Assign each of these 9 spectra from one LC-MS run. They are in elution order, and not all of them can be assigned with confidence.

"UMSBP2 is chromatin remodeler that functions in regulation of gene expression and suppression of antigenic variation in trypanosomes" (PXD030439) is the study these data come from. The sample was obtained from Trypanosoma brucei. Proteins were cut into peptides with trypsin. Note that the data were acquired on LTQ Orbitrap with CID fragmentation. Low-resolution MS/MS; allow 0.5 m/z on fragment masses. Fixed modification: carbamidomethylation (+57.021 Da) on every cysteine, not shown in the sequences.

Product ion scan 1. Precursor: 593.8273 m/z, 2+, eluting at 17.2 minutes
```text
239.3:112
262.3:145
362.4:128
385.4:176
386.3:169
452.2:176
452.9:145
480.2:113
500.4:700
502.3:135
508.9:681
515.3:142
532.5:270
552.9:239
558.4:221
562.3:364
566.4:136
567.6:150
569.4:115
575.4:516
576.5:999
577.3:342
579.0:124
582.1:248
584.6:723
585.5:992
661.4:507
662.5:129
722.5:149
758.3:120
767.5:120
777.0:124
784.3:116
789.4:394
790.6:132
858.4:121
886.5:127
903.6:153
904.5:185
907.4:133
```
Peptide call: GLLNKEEQQK [high, 98%]
Source protein: CCR4-NOT transcription complex subunit 11 (Tb08.26N11.430, Q581Y6)
Fragment matches: 532.5 -> y4, 661.4 -> y5, 789.4 -> y6, 903.6 -> y7, 508.9 -> y8++, 784.3 -> b7, 385.4 -> y3-H2O, 515.3 -> y4-NH3, 886.5 -> y7-NH3, 767.5 -> b7-NH3, 584.6 -> p-H2O++, 662.5 -> y5 isotope

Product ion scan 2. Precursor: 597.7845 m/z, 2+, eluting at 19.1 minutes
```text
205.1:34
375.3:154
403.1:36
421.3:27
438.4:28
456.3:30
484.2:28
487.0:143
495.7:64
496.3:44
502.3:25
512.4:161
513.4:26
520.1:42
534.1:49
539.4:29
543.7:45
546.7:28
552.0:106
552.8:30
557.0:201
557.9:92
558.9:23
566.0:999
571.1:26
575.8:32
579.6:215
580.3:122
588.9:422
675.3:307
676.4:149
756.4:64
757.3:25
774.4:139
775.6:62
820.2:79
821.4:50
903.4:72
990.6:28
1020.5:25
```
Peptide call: M(+15.99)GSEVYHSLR [high, 99%]
Source protein: phosphopyruvate hydratase (Tb10.70.4740, Q38BV6)
Fragment matches: 375.3 -> y3, 512.4 -> y4, 675.3 -> y5, 774.4 -> y6, 903.4 -> y7, 990.6 -> y8, 205.1 -> b2, 421.3 -> b4, 520.1 -> b5, 820.2 -> b7, 1020.5 -> b9, 756.4 -> y6-H2O, 487.0 -> y8-H2O++, 403.1 -> b4-H2O, 588.9 -> p-H2O++, 513.4 -> y4 isotope, 676.4 -> y5 isotope, 775.6 -> y6 isotope, 821.4 -> b7 isotope

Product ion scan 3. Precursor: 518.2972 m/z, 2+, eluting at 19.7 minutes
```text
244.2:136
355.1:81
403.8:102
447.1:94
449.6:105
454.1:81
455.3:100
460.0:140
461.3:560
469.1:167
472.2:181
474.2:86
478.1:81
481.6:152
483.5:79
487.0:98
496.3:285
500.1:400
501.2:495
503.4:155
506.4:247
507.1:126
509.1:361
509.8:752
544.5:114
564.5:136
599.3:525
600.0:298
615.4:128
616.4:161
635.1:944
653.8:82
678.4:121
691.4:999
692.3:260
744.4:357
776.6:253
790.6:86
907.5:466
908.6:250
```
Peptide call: KYEALANVK [fairly high, 85%]
Source protein: Tetratricopeptide repeat domain 5 (Tb06.26G9.40, Q587E6)
Fragment matches: 544.5 -> y5, 615.4 -> y6, 744.4 -> y7, 907.5 -> y8, 790.6 -> b7, 474.2 -> b4-H2O, 509.1 -> p-H2O++, 908.6 -> y8 isotope

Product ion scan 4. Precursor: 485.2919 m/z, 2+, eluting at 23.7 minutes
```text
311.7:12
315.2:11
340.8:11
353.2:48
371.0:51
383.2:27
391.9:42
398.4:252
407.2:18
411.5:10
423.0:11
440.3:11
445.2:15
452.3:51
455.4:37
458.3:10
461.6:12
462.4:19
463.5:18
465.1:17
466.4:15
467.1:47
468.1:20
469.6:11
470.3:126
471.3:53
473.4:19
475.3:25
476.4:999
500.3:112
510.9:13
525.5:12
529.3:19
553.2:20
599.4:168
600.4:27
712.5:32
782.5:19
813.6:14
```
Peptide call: VGTIVPVER [medium, 75%]
Fragment matches: 500.3 -> y4, 599.4 -> y5, 712.5 -> y6, 470.3 -> b5, 398.4 -> y7-H2O++, 353.2 -> b4-H2O, 452.3 -> b5-H2O, 476.4 -> p-H2O++, 471.3 -> b5 isotope, 600.4 -> y5 isotope

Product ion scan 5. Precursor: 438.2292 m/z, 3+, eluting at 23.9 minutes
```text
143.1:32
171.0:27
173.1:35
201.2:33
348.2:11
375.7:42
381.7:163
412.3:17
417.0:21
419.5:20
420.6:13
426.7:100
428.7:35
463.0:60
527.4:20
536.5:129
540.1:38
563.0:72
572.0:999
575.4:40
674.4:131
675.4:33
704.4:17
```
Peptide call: GLAM(+15.99)TYSELRR [fairly high, 90%]
Fragment matches: 463.0 -> y7++, 536.5 -> y8++, 572.0 -> y9++, 381.7 -> y9+++, 419.5 -> y10+++, 171.0 -> b2, 527.4 -> y8-H2O++, 143.1 -> a2

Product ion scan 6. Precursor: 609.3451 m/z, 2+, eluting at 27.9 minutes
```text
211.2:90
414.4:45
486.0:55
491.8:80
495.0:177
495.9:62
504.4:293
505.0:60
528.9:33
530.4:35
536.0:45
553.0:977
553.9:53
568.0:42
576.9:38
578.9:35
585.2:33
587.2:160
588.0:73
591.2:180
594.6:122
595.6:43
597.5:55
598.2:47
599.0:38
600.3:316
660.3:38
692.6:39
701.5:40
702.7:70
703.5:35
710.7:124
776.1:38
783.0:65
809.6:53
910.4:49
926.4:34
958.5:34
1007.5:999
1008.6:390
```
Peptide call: LPPTVDTYALK [high, 98%]
Source protein: Polyadenylate-binding protein (Tb09.211.2150, Q38DU2)
Fragment matches: 710.7 -> y6, 809.6 -> y7, 1007.5 -> y9, 504.4 -> y9++, 553.0 -> y10++, 211.2 -> b2, 958.5 -> b9, 600.3 -> p-H2O++, 1008.6 -> y9 isotope

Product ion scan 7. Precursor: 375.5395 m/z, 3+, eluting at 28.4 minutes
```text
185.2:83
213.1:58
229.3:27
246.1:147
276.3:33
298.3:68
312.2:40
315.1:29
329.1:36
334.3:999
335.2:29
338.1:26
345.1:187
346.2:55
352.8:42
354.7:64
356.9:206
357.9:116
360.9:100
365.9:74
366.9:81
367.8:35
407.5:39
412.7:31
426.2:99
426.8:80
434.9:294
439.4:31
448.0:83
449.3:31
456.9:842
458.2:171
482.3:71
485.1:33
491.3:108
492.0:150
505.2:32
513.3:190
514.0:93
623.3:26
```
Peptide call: no peptide assigned

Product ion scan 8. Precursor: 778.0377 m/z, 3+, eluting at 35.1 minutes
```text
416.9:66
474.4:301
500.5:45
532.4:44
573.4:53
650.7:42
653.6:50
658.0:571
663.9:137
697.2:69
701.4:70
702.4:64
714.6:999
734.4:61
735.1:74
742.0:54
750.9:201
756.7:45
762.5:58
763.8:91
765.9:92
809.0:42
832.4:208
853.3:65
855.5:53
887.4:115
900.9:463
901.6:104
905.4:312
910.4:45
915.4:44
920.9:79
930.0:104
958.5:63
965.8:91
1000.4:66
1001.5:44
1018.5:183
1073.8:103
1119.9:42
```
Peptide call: SVSEEPFELPDGNVMQVGNQR [high, 99%]
Fragment matches: 474.4 -> y4, 573.4 -> y5, 701.4 -> y6, 832.4 -> y7, 416.9 -> y7++, 658.0 -> y12++, 714.6 -> y13++, 900.9 -> y16++, 965.8 -> y17++, 1073.8 -> y19++, 532.4 -> b5, 905.4 -> b8, 1018.5 -> b9, 750.9 -> b14++, 930.0 -> b17++, 958.5 -> b18++, 887.4 -> b8-H2O, 1000.4 -> b9-H2O, 742.0 -> b14-H2O++, 1001.5 -> b9-H2O isotope

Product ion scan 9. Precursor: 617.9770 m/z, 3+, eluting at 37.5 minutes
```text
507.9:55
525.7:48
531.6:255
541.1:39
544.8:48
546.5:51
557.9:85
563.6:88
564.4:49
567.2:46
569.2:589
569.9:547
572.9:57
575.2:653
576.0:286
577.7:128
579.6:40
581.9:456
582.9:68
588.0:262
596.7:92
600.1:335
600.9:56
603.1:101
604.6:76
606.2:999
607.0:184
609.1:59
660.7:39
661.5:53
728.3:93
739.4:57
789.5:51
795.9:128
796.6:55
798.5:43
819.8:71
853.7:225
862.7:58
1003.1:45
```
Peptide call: none found